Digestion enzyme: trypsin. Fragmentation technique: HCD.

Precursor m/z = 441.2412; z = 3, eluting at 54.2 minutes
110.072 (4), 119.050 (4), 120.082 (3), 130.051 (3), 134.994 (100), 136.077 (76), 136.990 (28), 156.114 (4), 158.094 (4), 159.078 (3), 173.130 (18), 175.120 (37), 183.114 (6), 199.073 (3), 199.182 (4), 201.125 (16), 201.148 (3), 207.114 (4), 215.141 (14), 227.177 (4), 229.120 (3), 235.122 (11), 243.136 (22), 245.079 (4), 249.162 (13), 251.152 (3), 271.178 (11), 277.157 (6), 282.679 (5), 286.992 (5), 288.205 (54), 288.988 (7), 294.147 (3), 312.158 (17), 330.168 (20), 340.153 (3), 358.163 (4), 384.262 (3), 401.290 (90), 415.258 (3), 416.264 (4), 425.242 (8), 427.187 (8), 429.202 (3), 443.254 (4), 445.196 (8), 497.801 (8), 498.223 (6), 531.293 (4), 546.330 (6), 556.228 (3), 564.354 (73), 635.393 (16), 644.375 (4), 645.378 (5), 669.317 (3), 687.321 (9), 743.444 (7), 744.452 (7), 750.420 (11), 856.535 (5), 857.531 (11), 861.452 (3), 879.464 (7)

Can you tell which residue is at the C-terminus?
R, arginine.

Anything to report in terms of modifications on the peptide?
No, none to report.

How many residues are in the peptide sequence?
Length: 11 residues.

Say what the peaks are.
m/z 175.12: y1
m/z 288.21: y2
m/z 401.29: y3
m/z 201.15: y3 2+
m/z 564.35: y4
m/z 282.68: y4 2+
m/z 635.39: y5
m/z 750.42: y6
m/z 879.46: y7
m/z 243.14: b2
m/z 330.17: b3
m/z 443.25: b4
m/z 687.32: b6
m/z 158.09: y1-NH3
m/z 271.18: y2-NH3
m/z 384.26: y3-NH3
m/z 861.45: y7-H2O
m/z 531.29: y9-H2O 2+
m/z 312.16: b3-H2O
m/z 425.24: b4-H2O
m/z 669.32: b6-H2O
m/z 215.14: a2
m/z 415.26: a4
m/z 173.13: internal SL-CO
m/z 183.11: internal SL-H2O
m/z 199.18: internal IL-CO
m/z 201.13: internal SL
m/z 227.18: internal IL
m/z 245.08: internal ED
m/z 249.16: internal YI-CO
m/z 277.16: internal YI
m/z 340.15: internal LED-H2O
m/z 358.16: internal LED
m/z 429.20: internal LEDA
m/z 445.20: internal SLED
m/z 136.08: immonium Y

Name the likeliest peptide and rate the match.
LESLEDAYILR (0.99)

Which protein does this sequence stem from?
Tribbles homolog 2 (TRIB2, Q92519), residues 193 to 203.

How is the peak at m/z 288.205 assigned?
The peak at m/z 288.205 is y2: the last 2 residues (LR), charge 1+.